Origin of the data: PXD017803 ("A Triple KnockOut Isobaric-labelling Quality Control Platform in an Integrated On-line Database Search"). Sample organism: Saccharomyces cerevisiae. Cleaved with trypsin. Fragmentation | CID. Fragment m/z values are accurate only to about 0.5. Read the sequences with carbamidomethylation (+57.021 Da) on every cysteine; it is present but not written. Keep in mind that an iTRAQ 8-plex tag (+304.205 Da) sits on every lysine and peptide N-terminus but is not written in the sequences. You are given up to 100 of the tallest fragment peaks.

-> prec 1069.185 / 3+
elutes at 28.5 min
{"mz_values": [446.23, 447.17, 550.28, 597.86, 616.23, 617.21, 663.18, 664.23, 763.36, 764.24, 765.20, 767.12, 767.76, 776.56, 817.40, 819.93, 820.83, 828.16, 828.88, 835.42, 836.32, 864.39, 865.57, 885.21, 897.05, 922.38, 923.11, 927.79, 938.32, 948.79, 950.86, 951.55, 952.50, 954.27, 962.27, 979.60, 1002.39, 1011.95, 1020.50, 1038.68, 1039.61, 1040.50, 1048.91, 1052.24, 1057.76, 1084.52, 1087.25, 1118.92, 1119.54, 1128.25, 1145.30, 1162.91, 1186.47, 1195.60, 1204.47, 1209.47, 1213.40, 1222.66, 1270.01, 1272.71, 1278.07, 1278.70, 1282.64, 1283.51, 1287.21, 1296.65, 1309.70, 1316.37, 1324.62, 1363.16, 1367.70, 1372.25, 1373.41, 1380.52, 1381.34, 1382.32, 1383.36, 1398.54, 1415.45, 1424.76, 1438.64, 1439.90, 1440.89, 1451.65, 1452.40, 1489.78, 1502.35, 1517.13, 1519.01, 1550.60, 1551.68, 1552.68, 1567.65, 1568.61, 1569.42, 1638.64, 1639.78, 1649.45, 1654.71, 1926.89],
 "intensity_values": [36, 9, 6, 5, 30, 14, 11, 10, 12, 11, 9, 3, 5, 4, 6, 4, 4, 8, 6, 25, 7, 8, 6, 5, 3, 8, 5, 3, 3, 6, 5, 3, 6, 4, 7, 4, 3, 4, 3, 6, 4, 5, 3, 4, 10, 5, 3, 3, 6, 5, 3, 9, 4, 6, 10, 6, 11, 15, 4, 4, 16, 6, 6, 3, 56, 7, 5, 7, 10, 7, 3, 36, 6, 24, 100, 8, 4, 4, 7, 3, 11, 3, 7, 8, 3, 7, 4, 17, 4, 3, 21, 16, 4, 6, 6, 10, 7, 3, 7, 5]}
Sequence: SSALTASGNTDELSGNNDESSTFGISALR
Estimated probability: 99%
Alternative assignments: none close
Modified residues: only the fixed ones | Elemental formula: C124[13C]7H213N38[15N]O54 | Intensity explained: 34% | Backbone bonds with an ion: 15 of 28 | Observed mass: 3204.533 Da | Order not fixed by the main ion series: S1-A3, T5-A6, N9-D11, G15-N17, D18-E19, G24-I25, S26-R29
Assignments: 446.23 is y4, 616.23 is y6 +GI, 763.36 is y7 +F, 864.39 is y8 +T, 1282.64 is y12, 1567.65 is y15 +GNN, 1654.71 is y16 +S, 948.79 is y18++ +EL, 550.28 is b3 +SSA, 663.18 is b4 +L, 835.42 is b6 +TA, 922.38 is b7 +S, 979.60 is b8 +G, 1309.70 is b11 +NTD, 1438.64 is b12 +E, 1551.68 is b13 +L, 1638.64 is b14 +S, 1084.52 is b19++, 1380.52 is b25++, 817.40 is b6-H2O, 1162.91 is b21-H2O++ or b21-NH3++, 447.17 is y4 iso1, 617.21 is y6 iso1, 836.32 is b6 iso1, 1283.51 is y12 iso1, 1552.68 is b13 iso1, 1639.78 is b14 iso1